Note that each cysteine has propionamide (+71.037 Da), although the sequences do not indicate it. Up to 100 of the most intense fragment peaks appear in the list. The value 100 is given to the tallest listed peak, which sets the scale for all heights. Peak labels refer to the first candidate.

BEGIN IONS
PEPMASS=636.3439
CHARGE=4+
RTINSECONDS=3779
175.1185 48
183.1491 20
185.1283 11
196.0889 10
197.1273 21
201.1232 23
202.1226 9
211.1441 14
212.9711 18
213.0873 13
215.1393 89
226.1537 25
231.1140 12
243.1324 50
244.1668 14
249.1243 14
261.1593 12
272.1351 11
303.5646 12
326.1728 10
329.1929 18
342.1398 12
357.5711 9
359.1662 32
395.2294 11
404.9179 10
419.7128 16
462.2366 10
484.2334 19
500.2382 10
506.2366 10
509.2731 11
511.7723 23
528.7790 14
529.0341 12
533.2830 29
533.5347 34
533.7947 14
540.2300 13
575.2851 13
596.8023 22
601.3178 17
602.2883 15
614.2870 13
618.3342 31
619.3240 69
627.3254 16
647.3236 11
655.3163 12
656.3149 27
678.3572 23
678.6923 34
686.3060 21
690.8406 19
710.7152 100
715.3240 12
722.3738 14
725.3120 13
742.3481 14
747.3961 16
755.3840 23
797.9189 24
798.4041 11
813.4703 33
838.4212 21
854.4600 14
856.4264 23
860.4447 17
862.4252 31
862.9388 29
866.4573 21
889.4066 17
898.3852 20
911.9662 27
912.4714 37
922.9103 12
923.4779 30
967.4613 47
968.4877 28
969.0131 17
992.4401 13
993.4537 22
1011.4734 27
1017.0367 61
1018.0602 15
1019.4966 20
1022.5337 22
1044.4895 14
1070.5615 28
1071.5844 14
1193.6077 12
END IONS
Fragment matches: 175.1185 is y1, 215.1393 is a2, 243.1324 is b2, 329.1929 is y3, 395.2294 is b4-H2O, 484.2334 is y9²⁺, 575.2851 is y16³⁺, 596.8023 is y11²⁺, 647.3236 is y12²⁺, 678.3572 is y19³⁺, 678.6923 is y19³⁺ M+1, 690.8406 is y13²⁺, 710.7152 is y20³⁺, 747.3961 is y14²⁺, 797.9189 is y15²⁺, 862.4252 is y16²⁺, 911.9662 is y17²⁺, 912.4714 is y17²⁺ M+1, 967.4613 is y9, 1017.0367 is y19²⁺
Proposed peptide: ELLGPPLVETISTPKPSSEHTPGR [very strong, 99%]
Modified residues: none | Formula: C112H184N30O37 | Calculated mass: 2541.3439 Da | Explained intensity: 35% | Organism: Bos taurus | Precursor neutral mass: 2541.346 Da

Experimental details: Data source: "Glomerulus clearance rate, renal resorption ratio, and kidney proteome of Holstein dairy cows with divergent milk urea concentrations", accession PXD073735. The sample was sourced from Bos taurus. Experimental condition: strain: German Holstein; material: kidney cortex and medulla; medium: total mixed ration, 15% crude protein. The peptides result from digestion with trypsin. Mass spectrometer used: Q Exactive HF.